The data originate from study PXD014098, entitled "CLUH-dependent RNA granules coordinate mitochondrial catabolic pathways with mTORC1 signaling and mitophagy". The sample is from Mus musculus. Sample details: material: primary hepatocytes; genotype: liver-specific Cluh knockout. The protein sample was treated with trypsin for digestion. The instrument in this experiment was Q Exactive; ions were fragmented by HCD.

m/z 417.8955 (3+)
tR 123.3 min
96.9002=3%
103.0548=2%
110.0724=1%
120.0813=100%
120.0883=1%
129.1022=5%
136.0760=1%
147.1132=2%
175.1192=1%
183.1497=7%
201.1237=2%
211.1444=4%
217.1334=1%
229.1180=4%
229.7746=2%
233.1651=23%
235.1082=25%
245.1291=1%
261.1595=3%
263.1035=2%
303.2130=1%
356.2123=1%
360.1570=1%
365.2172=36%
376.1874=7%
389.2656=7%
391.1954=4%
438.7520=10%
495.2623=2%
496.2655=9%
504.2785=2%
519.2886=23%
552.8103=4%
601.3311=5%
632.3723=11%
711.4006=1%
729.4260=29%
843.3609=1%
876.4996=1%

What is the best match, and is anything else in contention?
FLDFPLSERK, 0.99

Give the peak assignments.
| m/z | ion |
|---|---|
| 147.11 | y(1) |
| 303.21 | y(2) |
| 519.29 | y(4) |
| 632.37 | y(5) |
| 729.43 | y(6) |
| 365.22 | y(6)++ |
| 876.50 | y(7) |
| 438.75 | y(7)++ |
| 496.27 | y(8)++ |
| 552.81 | y(9)++ |
| 261.16 | b(2) |
| 376.19 | b(3) |
| 129.10 | y(1)-H2O |
| 356.21 | y(6)-H2O++ |
| 233.17 | a(2) |
| 183.15 | PL-CO internal |
| 201.12 | LS internal |
| 211.14 | PL internal |
| 217.13 | FP-CO internal |
| 229.12 | LD internal |
| 235.11 | DF-CO internal |
| 245.13 | FP internal |
| 263.10 | DF internal |
| 360.16 | DFP internal |
| 120.08 | F immonium |

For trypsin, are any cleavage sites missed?
The peptide has 1, after R9.

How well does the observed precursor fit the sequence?
-1.0 ppm, based on a calculated m/z of 417.8959.

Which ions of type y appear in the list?
y1, y2, y4, y5, y6, y7, y8 and y9.